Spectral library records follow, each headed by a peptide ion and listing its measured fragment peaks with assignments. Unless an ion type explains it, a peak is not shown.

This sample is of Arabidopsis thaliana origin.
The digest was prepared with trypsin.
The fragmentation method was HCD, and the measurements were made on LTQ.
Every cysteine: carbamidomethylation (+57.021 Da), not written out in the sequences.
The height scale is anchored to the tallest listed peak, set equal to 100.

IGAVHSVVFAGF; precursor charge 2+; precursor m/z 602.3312
110.072:14 [Imm-H] 120.081:100 [Imm-F] 166.086:65 [y1] 223.107:51 [y2] 228.133:10 [GAV internal] 242.149:14 [b3] 294.144:8 [y3] 646.370:8 [b7-H2O]
664.379:11 [b7] 763.449:17 [b8] 910.514:11 [b9]
Confidence in the match: very strong

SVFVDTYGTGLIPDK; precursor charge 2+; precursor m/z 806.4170
120.081:68 [Imm-F] 129.102:8 [y1-H2O] 130.086:8 [y1-NH3] 136.076:36 [Imm-Y] 147.113:16 [y1] 159.113:33 [a2] 169.097:9 [b2-H2O] 187.108:41 [b2]
216.098:15 [GTG internal] 262.140:12 [y2] 334.176:47 [b3] 359.192:100 [y3] 362.170:12 [FVD internal] 472.277:14 [y4] 800.455:16 [y8] 1009.464:8 [b10-H2O]
1064.557:9 [y10] 1179.589:20 [y11]
Confidence in the match: very strong